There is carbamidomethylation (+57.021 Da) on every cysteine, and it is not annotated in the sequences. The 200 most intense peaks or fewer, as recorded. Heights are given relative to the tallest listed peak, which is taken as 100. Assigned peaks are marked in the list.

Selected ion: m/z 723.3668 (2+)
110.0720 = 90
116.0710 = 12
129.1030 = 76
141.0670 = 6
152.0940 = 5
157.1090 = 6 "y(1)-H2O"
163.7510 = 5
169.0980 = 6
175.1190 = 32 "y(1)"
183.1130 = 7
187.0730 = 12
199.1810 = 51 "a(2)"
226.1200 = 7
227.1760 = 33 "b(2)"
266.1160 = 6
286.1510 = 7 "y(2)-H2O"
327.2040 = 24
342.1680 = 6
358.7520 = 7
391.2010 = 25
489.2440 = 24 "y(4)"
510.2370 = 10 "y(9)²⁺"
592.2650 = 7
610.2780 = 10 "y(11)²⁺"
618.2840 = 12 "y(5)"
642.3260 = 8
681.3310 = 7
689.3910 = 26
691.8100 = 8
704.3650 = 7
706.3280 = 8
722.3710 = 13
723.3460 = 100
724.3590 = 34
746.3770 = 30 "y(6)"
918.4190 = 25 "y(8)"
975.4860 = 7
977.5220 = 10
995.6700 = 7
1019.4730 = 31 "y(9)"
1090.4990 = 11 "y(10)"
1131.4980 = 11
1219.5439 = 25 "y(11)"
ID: LLEATGDKEANER (very high, 99%)
Monoisotopic mass: 1444.7158 Da; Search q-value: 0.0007; Protein match: Uncharacterized protein (NCU02888, Q7SHL6); Neutral mass: 1444.719 Da; Residues the ladder does not order: G6-D7, A10-E12

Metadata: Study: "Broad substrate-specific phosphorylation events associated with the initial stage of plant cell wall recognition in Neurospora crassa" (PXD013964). In terms of species, the sample is from Neurospora crassa. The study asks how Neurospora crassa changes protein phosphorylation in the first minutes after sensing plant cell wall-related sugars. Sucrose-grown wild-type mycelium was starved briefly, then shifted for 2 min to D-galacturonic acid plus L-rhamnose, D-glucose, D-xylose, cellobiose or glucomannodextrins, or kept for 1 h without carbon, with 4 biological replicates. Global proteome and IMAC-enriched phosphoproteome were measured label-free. Sample conditions: strain: FGSC 2489; genotype: wild type; medium: Vogel's salts, pre-grown on 2% sucrose; treatment: cellobiose; dose: 0.5%; time: 2 minute. Protein digestion was performed with trypsin. Mass spectrometer used: Q Exactive.